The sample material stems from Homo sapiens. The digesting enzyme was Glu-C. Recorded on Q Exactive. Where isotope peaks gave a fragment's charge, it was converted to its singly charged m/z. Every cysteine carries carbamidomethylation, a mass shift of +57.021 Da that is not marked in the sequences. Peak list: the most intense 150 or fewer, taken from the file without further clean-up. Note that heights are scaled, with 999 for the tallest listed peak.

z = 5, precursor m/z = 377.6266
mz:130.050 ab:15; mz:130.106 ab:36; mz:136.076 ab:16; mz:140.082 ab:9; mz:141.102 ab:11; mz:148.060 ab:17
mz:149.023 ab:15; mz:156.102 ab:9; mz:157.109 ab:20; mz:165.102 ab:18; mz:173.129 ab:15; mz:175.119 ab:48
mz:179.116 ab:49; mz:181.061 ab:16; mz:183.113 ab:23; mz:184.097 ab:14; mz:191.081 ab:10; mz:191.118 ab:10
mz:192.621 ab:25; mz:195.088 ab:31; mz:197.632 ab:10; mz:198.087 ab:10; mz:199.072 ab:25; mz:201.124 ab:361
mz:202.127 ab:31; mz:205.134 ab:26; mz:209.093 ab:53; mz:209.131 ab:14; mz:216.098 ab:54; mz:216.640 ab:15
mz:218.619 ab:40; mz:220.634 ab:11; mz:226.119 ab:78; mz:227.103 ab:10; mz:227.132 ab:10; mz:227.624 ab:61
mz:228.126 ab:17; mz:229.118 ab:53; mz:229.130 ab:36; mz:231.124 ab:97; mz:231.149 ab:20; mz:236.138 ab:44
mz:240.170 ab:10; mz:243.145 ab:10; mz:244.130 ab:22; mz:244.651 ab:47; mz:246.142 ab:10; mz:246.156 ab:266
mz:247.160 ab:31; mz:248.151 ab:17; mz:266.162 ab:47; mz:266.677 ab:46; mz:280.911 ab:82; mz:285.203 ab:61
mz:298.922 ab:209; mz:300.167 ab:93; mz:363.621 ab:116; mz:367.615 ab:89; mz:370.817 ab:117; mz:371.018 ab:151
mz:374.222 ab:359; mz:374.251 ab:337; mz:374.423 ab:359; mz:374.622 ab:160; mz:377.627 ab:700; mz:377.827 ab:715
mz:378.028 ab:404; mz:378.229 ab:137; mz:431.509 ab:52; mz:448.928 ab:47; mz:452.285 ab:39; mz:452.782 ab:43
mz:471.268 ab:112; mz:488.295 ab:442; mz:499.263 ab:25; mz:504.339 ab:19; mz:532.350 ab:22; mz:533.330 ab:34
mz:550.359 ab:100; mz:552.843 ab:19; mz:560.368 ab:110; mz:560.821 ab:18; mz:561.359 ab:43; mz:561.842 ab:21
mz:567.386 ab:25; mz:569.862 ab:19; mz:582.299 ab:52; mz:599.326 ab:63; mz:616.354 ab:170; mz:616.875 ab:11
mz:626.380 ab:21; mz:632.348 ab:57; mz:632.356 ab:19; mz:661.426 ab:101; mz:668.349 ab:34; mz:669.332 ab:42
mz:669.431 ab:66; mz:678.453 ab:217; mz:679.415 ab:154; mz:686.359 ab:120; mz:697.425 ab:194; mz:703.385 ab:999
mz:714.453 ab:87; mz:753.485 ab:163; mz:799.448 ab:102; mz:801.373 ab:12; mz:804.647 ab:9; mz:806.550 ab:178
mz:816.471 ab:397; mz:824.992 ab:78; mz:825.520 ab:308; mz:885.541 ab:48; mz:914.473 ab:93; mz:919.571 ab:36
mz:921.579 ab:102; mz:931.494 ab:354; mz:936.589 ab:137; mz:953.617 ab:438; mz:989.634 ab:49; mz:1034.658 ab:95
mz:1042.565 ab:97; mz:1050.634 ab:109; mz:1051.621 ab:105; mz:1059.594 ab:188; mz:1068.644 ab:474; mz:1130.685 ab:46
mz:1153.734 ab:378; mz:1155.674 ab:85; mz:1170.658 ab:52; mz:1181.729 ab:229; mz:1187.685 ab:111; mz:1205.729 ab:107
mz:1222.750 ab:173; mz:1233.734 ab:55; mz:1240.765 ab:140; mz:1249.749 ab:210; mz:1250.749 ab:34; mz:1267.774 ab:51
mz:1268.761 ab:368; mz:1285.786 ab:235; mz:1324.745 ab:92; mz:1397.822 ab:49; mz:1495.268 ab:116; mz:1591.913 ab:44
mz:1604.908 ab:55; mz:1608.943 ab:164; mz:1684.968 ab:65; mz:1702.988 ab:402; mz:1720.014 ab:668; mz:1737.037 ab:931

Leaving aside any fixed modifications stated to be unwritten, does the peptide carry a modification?
Nope.

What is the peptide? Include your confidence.
FKRKHKKDISQNKRA (near certain, 99%)

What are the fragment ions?
246.156: y2, 374.251: y3, 488.295: y4, 244.651: y4^2+, 616.354: y5, 703.385: y6, 816.471: y7, 931.494: y8, 1059.594: y9, 1187.685: y10, 1324.745: y11, 1608.943: y13, 1737.037: y14, 216.640: b3^2+, 560.368: b4, 697.425: b5, 825.520: b6, 953.617: b7, 1068.644: b8, 1181.729: b9, 1268.761: b10, 229.130: y2-NH3, 179.116: y3-NH3^2+, 471.268: y4-NH3, 236.138: y4-NH3^2+, 599.326: y5-NH3, 300.167: y5-NH3^2+, 686.359: y6-NH3, 799.448: y7-NH3, 914.473: y8-NH3, 1042.565: y9-NH3, 1170.658: y10-NH3, 1591.913: y13-NH3, 1720.014: y14-NH3, 679.415: b5-H2O, 936.589: b7-NH3, 1050.634: b8-H2O, 1051.621: b8-NH3, 669.431: a5, 1153.734: a9, 1240.765: a10, 374.222: parent-NH3^5+, 377.627: parent^5+, 173.129: IS-CO internal, 183.113: IS-H2O internal, 198.087: SQ-H2O internal, 201.124: IS internal, 216.098: SQ internal, 229.118: DI internal, 243.145: NK internal, 244.130: KD internal, 266.162: KH internal, 285.203: KR internal, 550.359: KRKH internal, 202.127: IS internal 13C, 247.160: y2 13C, 374.423: parent-NH3^5+ 13C, 374.622: parent-NH3^5+ 13C2, 377.827: parent^5+ 13C, 378.028: parent^5+ 13C2, 378.229: parent^5+ 13C3